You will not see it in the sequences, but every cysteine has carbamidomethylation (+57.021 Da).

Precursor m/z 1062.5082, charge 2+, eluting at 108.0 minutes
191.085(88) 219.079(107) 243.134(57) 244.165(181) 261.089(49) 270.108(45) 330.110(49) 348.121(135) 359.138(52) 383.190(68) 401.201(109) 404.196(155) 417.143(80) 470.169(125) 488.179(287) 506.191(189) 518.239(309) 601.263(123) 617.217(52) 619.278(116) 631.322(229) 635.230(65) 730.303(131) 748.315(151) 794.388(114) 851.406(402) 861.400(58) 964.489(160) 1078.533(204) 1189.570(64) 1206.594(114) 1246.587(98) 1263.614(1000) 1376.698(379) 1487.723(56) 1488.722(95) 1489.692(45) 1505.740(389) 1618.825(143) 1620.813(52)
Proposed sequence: SMESAIEIGQNLGYINCPK (confidence 99%)
Elemental formula: C90H146N24O31S2 | Cleavages seen: 15 of 18 | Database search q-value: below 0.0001 | Taxon: Bacillus atrophaeus | Neutral mass: 2123.002 Da
Peak annotations:
191.09 a2
219.08 b2
243.13 IE internal
244.17 y2
261.09 ME internal
330.11 b3-H2O
348.12 b3
401.20 ESAI internal
404.20 y3
417.14 b4-H2O
488.18 b5-H2O
506.19 b5
518.24 y4
601.26 b6-H2O
619.28 b6
631.32 y5
730.30 b7-H2O
748.32 b7
794.39 y6
851.41 y7
861.40 b8
964.49 y8
1078.53 y9
1189.57 y10-NH3
1206.59 y10
1246.59 y11-NH3
1263.61 y11
1376.70 y12
1487.72 y13-H2O
1488.72 y13-NH3
1505.74 y13
1618.83 y14

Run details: Source organism: Bacillus atrophaeus ATCC 9372. Sample conditions: strain: ATCC 9372; material: spores; extract: SDS-PAGE single band, trypsin digest. Enzyme: trypsin. Tandem mass spectra were obtained on Q Exactive HF.